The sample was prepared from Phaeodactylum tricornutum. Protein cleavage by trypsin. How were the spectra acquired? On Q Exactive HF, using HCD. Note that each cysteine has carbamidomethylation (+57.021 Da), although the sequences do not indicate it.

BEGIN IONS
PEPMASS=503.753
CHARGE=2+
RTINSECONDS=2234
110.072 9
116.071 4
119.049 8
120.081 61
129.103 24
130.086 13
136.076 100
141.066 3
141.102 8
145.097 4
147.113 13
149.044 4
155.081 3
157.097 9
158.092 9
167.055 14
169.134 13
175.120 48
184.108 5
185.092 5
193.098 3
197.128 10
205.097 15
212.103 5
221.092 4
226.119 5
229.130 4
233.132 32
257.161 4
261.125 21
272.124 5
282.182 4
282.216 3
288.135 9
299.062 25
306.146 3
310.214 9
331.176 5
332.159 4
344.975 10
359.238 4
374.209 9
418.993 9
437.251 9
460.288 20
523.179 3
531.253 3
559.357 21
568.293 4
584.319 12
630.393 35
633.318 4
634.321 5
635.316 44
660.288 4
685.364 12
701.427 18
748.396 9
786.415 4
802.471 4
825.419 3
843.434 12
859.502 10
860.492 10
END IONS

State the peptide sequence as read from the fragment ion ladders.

Precursor m/z 503.753 at 2+ works out to 1005.491 Da neutral mass.

We read the y series from the C-terminus, starting from water plus a proton (19.018):
y1 175.120: +156.102 = R
y3 437.251: +262.131 = a gap that fits V + Y (order open)
y4 584.319: +147.068 = F
y5 685.364: +101.045 = T
y6 786.415: +101.051 = T
y7 843.434: +57.019 = G
Gap from the last y ion to MH+: 163.06 = Y

Together the steps give YGTTF[262.131]R, with each open stretch written as its mass.

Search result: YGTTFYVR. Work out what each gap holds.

The gap of 262.131 is YV, calculated 262.132.
Its calculated mass is 1005.492 Da, and the precursor gives 1005.491.

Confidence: 99%
Marked peaks: 120.081 -> F immonium, 136.076 -> Y immonium, 158.092 -> y1-NH3+, 175.120 -> y1+, 193.098 -> a2+, 221.092 -> b2+, 257.161 -> y2-NH3+, 437.251 -> y3+, 584.319 -> y4+, 685.364 -> y5+, 786.415 -> y6+, 825.419 -> y7-H2O+, 843.434 -> y7+
Probably mixed in: FGTAAVTLAR/2 at m/z 503.79, with 205.097 -> b2+, 306.146 -> b3+, 359.238 -> y3+, 460.288 -> y4+, 559.357 -> y5+, 630.393 -> y6+, 701.427 -> y7+, 859.502 -> y9+